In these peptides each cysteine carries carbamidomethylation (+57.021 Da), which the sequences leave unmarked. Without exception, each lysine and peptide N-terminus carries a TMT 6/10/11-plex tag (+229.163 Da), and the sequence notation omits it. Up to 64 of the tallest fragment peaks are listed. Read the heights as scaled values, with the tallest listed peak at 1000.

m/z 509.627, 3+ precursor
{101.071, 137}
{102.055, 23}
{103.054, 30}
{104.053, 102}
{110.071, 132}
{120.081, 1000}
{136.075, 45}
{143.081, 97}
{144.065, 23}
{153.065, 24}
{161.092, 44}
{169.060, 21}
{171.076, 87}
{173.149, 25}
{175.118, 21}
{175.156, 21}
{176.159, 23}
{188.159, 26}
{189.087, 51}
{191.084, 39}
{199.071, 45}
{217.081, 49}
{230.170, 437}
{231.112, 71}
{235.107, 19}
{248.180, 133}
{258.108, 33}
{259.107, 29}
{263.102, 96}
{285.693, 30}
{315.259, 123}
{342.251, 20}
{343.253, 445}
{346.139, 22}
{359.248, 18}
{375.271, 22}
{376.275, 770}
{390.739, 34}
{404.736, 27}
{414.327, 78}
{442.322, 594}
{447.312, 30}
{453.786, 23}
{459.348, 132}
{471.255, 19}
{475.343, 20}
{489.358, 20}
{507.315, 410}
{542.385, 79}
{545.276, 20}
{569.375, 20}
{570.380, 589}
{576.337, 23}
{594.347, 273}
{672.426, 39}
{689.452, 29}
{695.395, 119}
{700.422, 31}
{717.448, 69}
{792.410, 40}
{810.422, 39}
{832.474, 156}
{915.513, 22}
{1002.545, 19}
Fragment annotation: 376.275 -> y1 | 507.315 -> y2 | 594.347 -> y3 | 695.395 -> y4 | 810.422 -> y5 | 343.253 -> b1 | 442.322 -> b2 | 570.380 -> b3 | 717.448 -> b4 | 832.474 -> b5 | 359.248 -> y1-NH3 | 576.337 -> y3-H2O | 792.410 -> y5-H2O | 700.422 -> b4-NH3 | 915.513 -> b6-H2O | 1002.545 -> b7-H2O | 315.259 -> a1 | 414.327 -> a2 | 542.385 -> a3 | 689.452 -> a4 | 161.092 -> int(TS-CO) | 171.076 -> int(TS-H2O) | 189.087 -> int(TS) | 199.071 -> int(DT-H2O) | 217.081 -> int(DT) | 235.107 -> int(FD-CO) | 263.102 -> int(FD) | 101.071 -> immonium Q | 104.053 -> immonium M | 120.081 -> immonium F | 230.170 -> cleaved tag
Candidate: LVQFDTSMK (prob. 99%)
Mods: only the fixed ones; Monoisotopic mass: 1525.8580 Da; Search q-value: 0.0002; Protein's organism: Mus musculus; Observed mass: 1525.859 Da

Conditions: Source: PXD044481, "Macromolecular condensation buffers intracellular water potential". Sample origin: Mus musculus. Recorded for this sample: material: primary lung fibroblasts; tmt channels: control, hypoosmotic, hyperosmotic, low temperature, high temperature (duplicates) mixed in one run. Proteolysis: trypsin. Acquired on Q Exactive with HCD.